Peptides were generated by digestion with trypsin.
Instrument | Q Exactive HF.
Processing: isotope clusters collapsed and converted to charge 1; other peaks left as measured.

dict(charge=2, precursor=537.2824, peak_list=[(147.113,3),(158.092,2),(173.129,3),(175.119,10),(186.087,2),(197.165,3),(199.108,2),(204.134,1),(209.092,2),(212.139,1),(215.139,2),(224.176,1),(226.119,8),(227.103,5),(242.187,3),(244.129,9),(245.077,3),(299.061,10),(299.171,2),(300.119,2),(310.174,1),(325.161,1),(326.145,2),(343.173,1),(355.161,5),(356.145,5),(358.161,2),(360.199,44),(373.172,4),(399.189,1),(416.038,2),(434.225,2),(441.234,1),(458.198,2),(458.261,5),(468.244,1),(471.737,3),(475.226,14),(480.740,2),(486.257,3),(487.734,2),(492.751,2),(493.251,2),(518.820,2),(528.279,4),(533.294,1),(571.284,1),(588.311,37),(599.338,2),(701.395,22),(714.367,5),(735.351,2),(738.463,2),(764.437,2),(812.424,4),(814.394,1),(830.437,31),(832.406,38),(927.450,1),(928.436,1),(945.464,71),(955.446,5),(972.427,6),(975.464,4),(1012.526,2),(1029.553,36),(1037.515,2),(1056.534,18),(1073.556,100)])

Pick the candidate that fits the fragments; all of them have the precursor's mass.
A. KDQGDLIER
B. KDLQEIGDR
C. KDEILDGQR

Best fit: C
For the b and y ions, the match counts are 4 for A, 4 for B and 12 for C.

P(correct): 99%
Ions assigned: y1-NH3 (158.09); y1 (175.12); int. GQ (186.09); b2-H2O (226.12); b2-NH3 (227.10); b2 (244.13); int. DE (245.08); y3-NH3 (343.17); b3-H2O (355.16); b3-NH3 (356.15); int. DEI (358.16); y3 (360.20); b3 (373.17); y4-NH3 (458.20); a4 (458.26); b4-H2O (468.24); y4 (475.23); b4 (486.26); prec-H2O^2 (528.28); y5-NH3 (571.28); y5 (588.31); b5 (599.34); y6 (701.40); b6 (714.37); y7-H2O (812.42); y7 (830.44); y8-H2O (927.45); y8-NH3 (928.44); y8 (945.46); prec (1073.56)